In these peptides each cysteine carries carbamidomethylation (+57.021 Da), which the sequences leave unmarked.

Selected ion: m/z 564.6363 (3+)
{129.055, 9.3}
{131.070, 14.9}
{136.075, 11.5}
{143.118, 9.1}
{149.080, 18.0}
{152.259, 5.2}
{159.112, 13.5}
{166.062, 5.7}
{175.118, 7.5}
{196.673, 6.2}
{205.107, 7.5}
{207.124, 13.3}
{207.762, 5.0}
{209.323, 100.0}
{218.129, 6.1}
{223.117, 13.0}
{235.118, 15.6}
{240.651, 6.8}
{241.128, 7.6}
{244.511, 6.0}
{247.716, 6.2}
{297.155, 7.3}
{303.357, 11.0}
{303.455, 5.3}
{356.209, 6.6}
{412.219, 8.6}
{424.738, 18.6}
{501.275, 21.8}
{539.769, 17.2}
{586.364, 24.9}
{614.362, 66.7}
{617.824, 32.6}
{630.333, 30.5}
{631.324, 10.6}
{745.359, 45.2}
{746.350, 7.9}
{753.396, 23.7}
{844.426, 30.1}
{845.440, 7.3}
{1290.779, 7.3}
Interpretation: RSVSAIPHVN(deam)NNINR
Estimated probability: 65%
Close rivals: RSVSAIPHVNNNIN(deam)R 10%; RSVSAIPHVNNN(deam)INR 10%; RSVSAIPHVNN(deam)NINR 10%
Localization is not certain.
Fragment ions for the leading candidate: 175.118 y1, 356.209 b7^2, 424.738 b8^2, 501.275 b5, 539.769 y9^2, 586.364 a6, 614.362 b6, 630.333 y5, 745.359 y6, 746.350 y6 13C, 844.426 y7, 845.440 y7 13C

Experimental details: The sample material stems from Plasmodium berghei anka. The peptides were measured on Q Exactive HF.